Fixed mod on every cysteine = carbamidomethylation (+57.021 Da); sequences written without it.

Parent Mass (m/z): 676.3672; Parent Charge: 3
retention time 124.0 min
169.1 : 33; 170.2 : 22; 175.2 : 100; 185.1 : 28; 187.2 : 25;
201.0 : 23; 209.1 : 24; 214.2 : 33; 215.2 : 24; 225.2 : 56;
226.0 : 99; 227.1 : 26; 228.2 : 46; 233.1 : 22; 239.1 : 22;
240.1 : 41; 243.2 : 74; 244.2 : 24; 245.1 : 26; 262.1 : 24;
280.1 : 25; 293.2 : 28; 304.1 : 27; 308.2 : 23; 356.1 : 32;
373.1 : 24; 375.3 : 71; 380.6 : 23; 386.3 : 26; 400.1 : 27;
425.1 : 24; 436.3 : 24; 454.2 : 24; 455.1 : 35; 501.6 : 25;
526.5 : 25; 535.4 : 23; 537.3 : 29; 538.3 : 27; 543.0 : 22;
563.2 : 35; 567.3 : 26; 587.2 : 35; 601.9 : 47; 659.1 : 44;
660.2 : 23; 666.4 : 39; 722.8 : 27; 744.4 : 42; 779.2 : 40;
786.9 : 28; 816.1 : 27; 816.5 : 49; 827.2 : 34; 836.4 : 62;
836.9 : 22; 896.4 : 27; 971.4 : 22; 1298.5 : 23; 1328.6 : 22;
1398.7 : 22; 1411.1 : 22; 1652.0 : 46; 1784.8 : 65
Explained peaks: 175.2 is y1 +R, 262.1 is y2 +S, 375.3 is y3 +I, 380.6 is y6^2+ +RND, 601.9 is y10^2+, 666.4 is y11^2+ +E, 722.8 is y12^2+ +L, 786.9 is y13^2+ +Q, 836.4 is y14^2+ +V, 1784.8 is y15 +I, 243.2 is b2 +NQ, 356.1 is b3 +I, 228.2 is b4^2+ +V, 827.2 is b14^2+, 245.1 is y2-17, 971.4 is y8-17, 226.0 is b2-17, 455.1 is b4 or b8-18^2+
Possible sequences: {"NQIVQLETILDRNDISR": "high, 99%"}
Molecular formula: C85H147N27O30 | Theoretical neutral mass: 2026.0807 Da | Source protein: Protein YciE (yciE, P21363) | Position in protein: 51-67 | Residues the ladder does not order: N1-Q2, T8-D11, R12-D14

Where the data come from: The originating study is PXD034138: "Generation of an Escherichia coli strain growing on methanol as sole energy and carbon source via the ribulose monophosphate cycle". The biological material was derived from Escherichia coli. The study compares the proteome of an ancestral methanol-dependent Escherichia coli strain (BW25113 ΔfrmA ΔtpiA expressing mdh, hps and phi) grown on methanol plus pyruvate with that of an evolved synthetic methylotroph grown on methanol alone. Five biological replicate cultures per strain were harvested at mid-exponential phase and analysed by label-free proteomics. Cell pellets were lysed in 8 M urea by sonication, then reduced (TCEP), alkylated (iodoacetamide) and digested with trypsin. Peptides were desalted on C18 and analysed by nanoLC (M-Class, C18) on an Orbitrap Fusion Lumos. Conditions of this sample: material: cells. Peptides were generated by digestion with trypsin. Spectrometer: Orbitrap Fusion Lumos. Fragment tolerance: 0.5 m/z.